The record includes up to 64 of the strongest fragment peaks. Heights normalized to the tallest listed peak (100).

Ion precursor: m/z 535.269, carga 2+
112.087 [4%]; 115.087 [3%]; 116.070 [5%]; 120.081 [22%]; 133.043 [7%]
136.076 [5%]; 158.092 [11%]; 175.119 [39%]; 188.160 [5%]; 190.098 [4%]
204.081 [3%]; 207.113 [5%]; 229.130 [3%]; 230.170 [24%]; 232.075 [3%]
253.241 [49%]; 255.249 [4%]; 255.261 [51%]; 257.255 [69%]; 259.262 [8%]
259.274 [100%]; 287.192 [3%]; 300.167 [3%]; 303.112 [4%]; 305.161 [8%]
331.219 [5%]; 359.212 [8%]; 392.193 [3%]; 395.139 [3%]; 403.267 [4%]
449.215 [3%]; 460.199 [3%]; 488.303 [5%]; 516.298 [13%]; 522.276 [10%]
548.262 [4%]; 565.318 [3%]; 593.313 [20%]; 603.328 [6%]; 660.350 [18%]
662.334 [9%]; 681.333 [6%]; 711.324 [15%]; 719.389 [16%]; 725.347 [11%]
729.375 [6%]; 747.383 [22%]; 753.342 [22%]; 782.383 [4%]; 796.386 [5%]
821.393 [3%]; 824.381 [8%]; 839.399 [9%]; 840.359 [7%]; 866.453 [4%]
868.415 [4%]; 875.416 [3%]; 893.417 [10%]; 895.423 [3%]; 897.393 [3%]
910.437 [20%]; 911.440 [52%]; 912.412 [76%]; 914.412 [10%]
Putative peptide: [+229.1629]-EYAC[+57.0215]AAR, firm
Formula: C42[13C]4H73N12[15N]O14S
Theoretical neutral mass: 1068.5225 Da
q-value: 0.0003
Species: Mytilus galloprovincialis
Neutral mass: 1068.523 Da
Order taken from the database: none
Peak identities: 175.119 y1, 548.262 y5, 711.324 y6, 359.212 b1, 522.276 b2, 593.313 b3, 753.342 b4, 824.381 b5, 895.423 b6, 158.092 y1-17, 229.130 y2-17, 300.167 y3-17, 460.199 y4-17, 331.219 a1, 565.318 a3, 725.347 a4, 796.386 a5, 112.087 imm. R-17, 133.043 imm. C(cam), 136.076 imm. Y, 230.170 intact tag

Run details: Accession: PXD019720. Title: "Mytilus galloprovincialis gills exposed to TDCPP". In terms of species, the sample is from Mytilus galloprovincialis. Sample details: run type: fraction series; material: gills; mixed conditions: control, solvent control (acetone) and TDCPP 10 µg/L at 7 and 28 days; extract: high pH reversed-phase peptide fraction; fraction: fraction 6. Protein digestion was performed with trypsin. What were the spectra measured on? LTQ Orbitrap Elite.